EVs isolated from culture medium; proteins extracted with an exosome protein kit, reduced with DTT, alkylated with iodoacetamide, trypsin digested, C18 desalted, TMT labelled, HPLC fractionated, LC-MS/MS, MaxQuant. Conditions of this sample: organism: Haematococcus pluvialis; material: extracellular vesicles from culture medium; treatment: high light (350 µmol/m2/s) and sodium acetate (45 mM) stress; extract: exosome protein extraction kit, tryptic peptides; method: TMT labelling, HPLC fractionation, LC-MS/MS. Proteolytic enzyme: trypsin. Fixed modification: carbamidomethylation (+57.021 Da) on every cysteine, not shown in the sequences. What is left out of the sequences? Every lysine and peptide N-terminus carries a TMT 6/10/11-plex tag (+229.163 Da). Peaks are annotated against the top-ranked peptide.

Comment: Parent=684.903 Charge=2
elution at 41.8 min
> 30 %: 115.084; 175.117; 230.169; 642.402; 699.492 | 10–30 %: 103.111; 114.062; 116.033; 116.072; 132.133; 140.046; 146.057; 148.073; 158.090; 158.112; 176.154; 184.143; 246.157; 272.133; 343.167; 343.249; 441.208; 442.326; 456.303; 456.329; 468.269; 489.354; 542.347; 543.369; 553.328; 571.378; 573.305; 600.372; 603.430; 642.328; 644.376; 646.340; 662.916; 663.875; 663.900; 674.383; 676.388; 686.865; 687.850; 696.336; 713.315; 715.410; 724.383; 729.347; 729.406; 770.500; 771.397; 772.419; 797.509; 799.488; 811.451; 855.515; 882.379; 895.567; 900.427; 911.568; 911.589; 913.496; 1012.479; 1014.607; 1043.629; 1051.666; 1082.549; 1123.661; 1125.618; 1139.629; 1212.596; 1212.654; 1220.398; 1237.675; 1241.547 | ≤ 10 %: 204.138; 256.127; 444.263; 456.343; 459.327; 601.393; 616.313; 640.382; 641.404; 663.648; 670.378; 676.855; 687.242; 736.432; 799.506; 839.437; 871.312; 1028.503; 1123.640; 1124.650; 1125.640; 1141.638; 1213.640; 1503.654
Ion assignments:
175.12 y1 +R
246.16 y2 +A
670.38 y6
343.25 b1 +L
456.34 b2 +L
642.40 b4 +AD
911.57 b7 +GVL
1123.66 b9 +PN[Deamidated]
158.09 y1-NH3
441.21 y4-NH3
676.39 parent-NH3++
230.17 cleaved tag
Best candidate: LLADGVLPN[Deamidated]AR (high)
Modified residues: deamidation on N9
Calculated monoisotopic mass: 1367.7976 Da
Matched intensity: 23%
Cleavages seen: 7 of 10